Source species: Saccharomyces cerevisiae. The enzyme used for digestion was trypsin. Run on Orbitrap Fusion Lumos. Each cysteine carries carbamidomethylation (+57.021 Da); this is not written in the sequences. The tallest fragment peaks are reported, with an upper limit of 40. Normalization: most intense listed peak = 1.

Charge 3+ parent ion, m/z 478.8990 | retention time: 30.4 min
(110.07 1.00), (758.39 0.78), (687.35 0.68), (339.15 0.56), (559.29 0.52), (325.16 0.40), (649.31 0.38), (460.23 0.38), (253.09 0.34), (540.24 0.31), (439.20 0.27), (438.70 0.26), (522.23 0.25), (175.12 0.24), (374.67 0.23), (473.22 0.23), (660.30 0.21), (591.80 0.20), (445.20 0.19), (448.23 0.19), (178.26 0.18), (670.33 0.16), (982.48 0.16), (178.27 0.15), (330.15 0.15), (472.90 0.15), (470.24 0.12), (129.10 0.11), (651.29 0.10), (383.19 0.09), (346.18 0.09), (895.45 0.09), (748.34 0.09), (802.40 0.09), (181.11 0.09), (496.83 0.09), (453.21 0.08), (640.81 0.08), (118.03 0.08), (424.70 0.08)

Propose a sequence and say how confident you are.
HDTVSHAQVNGNR
Estimated probability: 0.99

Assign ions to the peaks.
Imm-H = 110.07, y1 = 175.12, b2 = 253.09, b6-H2O++ = 330.15, b6++ = 339.15, y3 = 346.18, b7++ = 374.67, b8++ = 438.70, b8++ isotope = 439.20, y8++ = 448.23, b4 = 453.21, y4 = 460.23, precursor-H2O+++ = 472.90, precursor-NH3+++ = 473.22, b5-H2O = 522.23, b5 = 540.24, y5 = 559.29, y11++ = 591.80, y12-NH3++ = 640.81, y12++ = 649.31, y6-NH3 = 670.33, y6 = 687.35, b7 = 748.34, y7 = 758.39, y8 = 895.45, y9 = 982.48